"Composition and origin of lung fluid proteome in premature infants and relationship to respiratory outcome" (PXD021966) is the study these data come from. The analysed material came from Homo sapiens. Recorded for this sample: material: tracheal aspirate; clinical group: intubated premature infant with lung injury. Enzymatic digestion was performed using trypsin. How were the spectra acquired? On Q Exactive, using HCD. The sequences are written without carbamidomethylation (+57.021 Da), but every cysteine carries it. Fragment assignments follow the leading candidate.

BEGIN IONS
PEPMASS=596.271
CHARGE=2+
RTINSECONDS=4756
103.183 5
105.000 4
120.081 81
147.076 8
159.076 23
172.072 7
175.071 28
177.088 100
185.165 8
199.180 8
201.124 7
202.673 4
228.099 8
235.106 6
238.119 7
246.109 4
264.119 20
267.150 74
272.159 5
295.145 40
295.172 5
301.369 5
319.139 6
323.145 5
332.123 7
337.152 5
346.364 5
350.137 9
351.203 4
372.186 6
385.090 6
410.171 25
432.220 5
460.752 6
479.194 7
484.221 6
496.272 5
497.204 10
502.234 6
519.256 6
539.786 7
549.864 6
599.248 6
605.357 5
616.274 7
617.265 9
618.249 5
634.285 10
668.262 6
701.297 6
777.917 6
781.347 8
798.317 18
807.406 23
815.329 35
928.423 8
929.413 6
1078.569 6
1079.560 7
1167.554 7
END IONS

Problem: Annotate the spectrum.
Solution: 177.088: y2, 264.119: y3, 295.145: b2, 410.171: b3, 497.204: b4, 701.297: b6, 815.329: b7, 928.423: b8, 159.076: y2-H2O, 246.109: y3-H2O, 479.194: b4-H2O, 798.317: b7-NH3, 267.150: a2, 147.076: internal SS-CO, 172.072: internal GN, 175.071: internal SS, 201.124: internal LS, 235.106: internal SF, 319.139: internal FGN, 332.123: internal FDS-H2O, 350.137: internal FDS, 372.186: internal GNLS, 120.081: immonium F

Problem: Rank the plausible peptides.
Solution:
1) FFDSFGNLSSA, probability 99%